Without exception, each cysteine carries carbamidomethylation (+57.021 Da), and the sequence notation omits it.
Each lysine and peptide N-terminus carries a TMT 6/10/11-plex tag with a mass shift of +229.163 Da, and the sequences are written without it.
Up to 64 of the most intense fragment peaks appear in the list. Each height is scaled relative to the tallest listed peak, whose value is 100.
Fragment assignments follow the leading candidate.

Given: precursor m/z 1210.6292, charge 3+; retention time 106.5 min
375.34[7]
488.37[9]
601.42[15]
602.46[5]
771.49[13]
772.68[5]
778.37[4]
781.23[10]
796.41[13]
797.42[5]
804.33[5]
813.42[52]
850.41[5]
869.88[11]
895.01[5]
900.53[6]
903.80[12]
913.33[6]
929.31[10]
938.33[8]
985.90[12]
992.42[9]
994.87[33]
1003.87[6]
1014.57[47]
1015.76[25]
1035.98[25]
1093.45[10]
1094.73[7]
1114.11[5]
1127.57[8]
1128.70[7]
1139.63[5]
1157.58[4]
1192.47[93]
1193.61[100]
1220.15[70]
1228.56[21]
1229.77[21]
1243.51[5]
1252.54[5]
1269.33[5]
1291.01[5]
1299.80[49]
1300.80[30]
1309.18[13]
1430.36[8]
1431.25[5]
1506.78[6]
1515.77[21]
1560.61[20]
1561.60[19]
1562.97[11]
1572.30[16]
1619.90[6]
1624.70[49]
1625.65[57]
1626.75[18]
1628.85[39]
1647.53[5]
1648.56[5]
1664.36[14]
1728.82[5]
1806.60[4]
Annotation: 375.34 [y3 +AER]; 488.37 [y4 +L]; 601.42 [y5 +L]; 771.49 [y7 +GI]; 900.53 [y8 +E]; 1014.57 [y9 +N]; 1127.57 [y10 +L]; 1228.56 [y11 +T]; 1299.80 [y12 +A]; 1624.70 [y15 +PDL]; 813.42 [y15++]; 869.88 [y16++ +L]; 913.33 [y17++ +S]; 992.42 [y19++ +GT]; 1035.98 [y20++ +S]; 1269.33 [y25++]; 850.41 [b5]; 1093.45 [b7 +DQ]; 1192.47 [b8 +V]; 1560.61 [b12]; 1430.36 [b25++]; 1664.36 [b30++]; 994.87 [b17-H2O++]; 1562.97 [b28-H2O++]; 602.46 [y5 isotope]; 772.68 [y7 isotope]; 1015.76 [y9 isotope]; 1300.80 [y12 isotope]; 1561.60 [b12 isotope]; 1625.65 [y15 isotope]
Interpretation: SLEQYDQVPDGVSGTSLPDLATLNEGILLAER
Assignment confidence: 99%
Theoretical neutral mass: 3628.8675 Da
Mass error: -0.5 ppm
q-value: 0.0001
Protein's organism: Mus musculus
Measured neutral mass: 3628.866 Da

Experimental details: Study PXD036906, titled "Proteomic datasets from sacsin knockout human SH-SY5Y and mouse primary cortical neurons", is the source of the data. The sample originates from Mus musculus. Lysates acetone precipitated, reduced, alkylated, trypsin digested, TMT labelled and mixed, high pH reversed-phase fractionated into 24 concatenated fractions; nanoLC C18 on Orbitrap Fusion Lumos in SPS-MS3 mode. enzyme=trypsin. Peptide fragmentation: CID. Fragment tolerance: 0.5 m/z.